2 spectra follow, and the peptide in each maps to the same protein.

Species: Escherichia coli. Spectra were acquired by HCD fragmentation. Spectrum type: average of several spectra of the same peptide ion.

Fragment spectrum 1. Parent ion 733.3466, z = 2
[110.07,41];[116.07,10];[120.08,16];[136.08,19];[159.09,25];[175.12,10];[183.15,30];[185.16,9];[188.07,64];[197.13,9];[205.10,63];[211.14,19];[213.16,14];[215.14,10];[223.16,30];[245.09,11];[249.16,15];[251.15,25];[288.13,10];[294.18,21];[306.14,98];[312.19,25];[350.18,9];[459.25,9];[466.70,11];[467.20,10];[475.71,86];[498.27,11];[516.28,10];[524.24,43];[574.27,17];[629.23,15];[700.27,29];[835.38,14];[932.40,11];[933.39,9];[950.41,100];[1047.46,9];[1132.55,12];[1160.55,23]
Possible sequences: {"HIAHDFNDPLTW": "99%"}
Peak assignments:
[110.07,41] H immonium;[116.07,10] ?;[120.08,16] F immonium;[136.08,19] ?;[159.09,25] W immonium;[175.12,10] ?;[183.15,30] int. PL-CO;[185.16,9] ?;[188.07,64] ?;[197.13,9] int. LT-H2O;[205.10,63] y1;[211.14,19] int. PL;[213.16,14] ?;[215.14,10] int. LT;[223.16,30] a2;[245.09,11] ?;[249.16,15] ?;[251.15,25] b2;[288.13,10] y2-H2O;[294.18,21] int. PLT-H2O;[306.14,98] y2;[312.19,25] int. PLT;[350.18,9] ?;[459.25,9] b4;[466.70,11] b8-H2O 2+;[467.20,10] b8-NH3 2+;[475.71,86] b8 2+;[498.27,11] y4-H2O;[516.28,10] y4;[524.24,43] b9 2+;[574.27,17] b5;[629.23,15] ?;[700.27,29] ?;[835.38,14] b7;[932.40,11] b8-H2O;[933.39,9] b8-NH3;[950.41,100] b8;[1047.46,9] b9;[1132.55,12] a10;[1160.55,23] b10

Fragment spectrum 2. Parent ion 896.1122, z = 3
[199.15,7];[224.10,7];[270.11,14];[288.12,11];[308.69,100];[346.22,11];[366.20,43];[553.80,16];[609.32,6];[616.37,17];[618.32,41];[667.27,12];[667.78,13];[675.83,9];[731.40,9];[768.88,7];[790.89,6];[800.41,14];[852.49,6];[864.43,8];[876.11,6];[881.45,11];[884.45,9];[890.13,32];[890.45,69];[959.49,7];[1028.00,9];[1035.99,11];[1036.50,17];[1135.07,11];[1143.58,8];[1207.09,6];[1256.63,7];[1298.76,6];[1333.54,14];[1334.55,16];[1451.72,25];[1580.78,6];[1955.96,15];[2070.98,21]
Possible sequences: {"GTEITLHLREGEDEFLDDWRVR": "99%"}
Peak assignments:
[199.15,7] ?;[224.10,7] ?;[270.11,14] b3-H2O;[288.12,11] b3;[308.69,100] y4 2+;[346.22,11] ?;[366.20,43] y5 2+;[553.80,16] y8 2+;[609.32,6] y9-H2O 2+;[616.37,17] y4;[618.32,41] y9 2+;[667.27,12] ?;[667.78,13] ?;[675.83,9] y10 2+;[731.40,9] y5;[768.88,7] y12 2+;[790.89,6] b14 2+;[800.41,14] y19 3+;[852.49,6] ?;[864.43,8] b15 2+;[876.11,6] ?;[881.45,11] ?;[884.45,9] ?;[890.13,32] p-H2O 3+;[890.45,69] p-NH3 3+;[959.49,7] ?;[1028.00,9] y16-NH3 2+;[1035.99,11] b18 2+;[1036.50,17] y16 2+;[1135.07,11] y18-NH3 2+;[1143.58,8] y18 2+;[1207.09,6] b20 2+;[1256.63,7] b21 2+;[1298.76,6] ?;[1333.54,14] ?;[1334.55,16] ?;[1451.72,25] b13;[1580.78,6] b14;[1955.96,15] b17;[2070.98,21] b18

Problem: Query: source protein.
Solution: Chaperone protein HtpG (htpG, P0A6Z3).

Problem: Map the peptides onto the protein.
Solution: GTEITLHLREGEDEFLDDWRVR (173-194), HIAHDFNDPLTW (252-263).

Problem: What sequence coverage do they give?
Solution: 34 of 624 residues; coverage 5%.